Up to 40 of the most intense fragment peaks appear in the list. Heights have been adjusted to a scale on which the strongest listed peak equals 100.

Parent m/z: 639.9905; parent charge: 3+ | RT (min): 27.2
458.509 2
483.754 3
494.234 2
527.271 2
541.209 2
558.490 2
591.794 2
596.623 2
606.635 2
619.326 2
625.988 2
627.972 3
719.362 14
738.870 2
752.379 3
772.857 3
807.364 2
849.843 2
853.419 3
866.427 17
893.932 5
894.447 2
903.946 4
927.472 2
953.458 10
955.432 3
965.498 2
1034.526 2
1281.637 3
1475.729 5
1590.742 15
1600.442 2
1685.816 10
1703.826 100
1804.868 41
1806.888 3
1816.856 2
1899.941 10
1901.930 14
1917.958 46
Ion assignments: 719.362 = y6, 866.427 = y7 +F, 953.458 = y8 +S, 1281.637 = y11 +TNL, 1475.729 = y13 +GH, 1590.742 = y14 +D, 1703.826 = y15 +I, 1804.868 = y16 +T, 965.498 = b9, 772.857 = b14^2, 1685.816 = y15-18, 893.932 = y16-18^2, 619.326 = b6-18, 1034.526 = b10-18, 591.794 = b11-17^2, 1917.958 = precursor
Possible peptides:
1. ITIDGHTNLSFTEDVQK - secure, 99%
Modifications: none; Chemical formula: C83H132N22O30; Error: +0.9 ppm; Share of listed intensity explained: 79%; Cleavages seen: 9 of 16; Neutral mass: 1916.950 Da; Stretches of unproven order: G5-H6, T7-L9, T12-D14, V15-K17

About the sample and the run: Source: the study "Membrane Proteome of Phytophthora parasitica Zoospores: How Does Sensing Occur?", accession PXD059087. Sample: Phytophthora nicotianae. The sample: material: zoospore cell body membrane fraction; time: zoospore stage; medium: V8 liquid medium, then 2% water agar for 7 days, zoospores released in water; extract: membrane-enriched (Mem-PER), SDS-PAGE gel band in-gel tryptic digest. Proteolysis was carried out with trypsin. Mass spectrometer: timsTOF Pro.